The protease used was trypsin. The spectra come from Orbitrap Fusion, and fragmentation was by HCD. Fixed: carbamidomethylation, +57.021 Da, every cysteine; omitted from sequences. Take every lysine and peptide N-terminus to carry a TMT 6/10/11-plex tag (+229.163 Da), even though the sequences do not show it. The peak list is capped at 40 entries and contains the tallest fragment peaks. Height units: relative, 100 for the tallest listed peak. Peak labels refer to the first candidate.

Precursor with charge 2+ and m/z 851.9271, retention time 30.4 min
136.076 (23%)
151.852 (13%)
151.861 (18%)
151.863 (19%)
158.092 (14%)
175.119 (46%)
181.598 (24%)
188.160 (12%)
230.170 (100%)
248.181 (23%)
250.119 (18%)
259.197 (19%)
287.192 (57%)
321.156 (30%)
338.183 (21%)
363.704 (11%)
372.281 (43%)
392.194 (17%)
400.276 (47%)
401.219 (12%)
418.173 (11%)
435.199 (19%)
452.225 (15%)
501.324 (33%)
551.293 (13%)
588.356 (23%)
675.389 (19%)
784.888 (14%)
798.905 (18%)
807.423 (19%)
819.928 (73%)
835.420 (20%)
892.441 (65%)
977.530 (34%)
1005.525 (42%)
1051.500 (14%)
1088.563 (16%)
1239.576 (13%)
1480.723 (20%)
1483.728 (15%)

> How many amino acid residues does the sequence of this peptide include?
13 residues.

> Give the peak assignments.
intact tag = 230.170, precursor-CH4SO++ = 819.928, b7 = 892.441, b1 = 287.192, b2 = 400.276, y1 = 175.119, a2 = 372.281, b8 = 1005.525, a8 = 977.530, b3 = 501.324, y2-NH3 = 321.156, b4 = 588.356, immonium Y = 136.076, y2 = 338.183, b6 = 835.420, y3-NH3 = 435.199, b5 = 675.389, a6 = 807.423, a1 = 259.197, b9-CH4SO = 1088.563, y3 = 452.225, y1-NH3 = 158.092, y9-CH4SO = 1051.500, y4 = 551.293, y11-CH4SO = 1239.576, internal SCGL = 418.173

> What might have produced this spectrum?
GLTSSCGLM[Oxidation]VNYR (confidence 0.99)

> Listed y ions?
y1, y2, y3 and y4.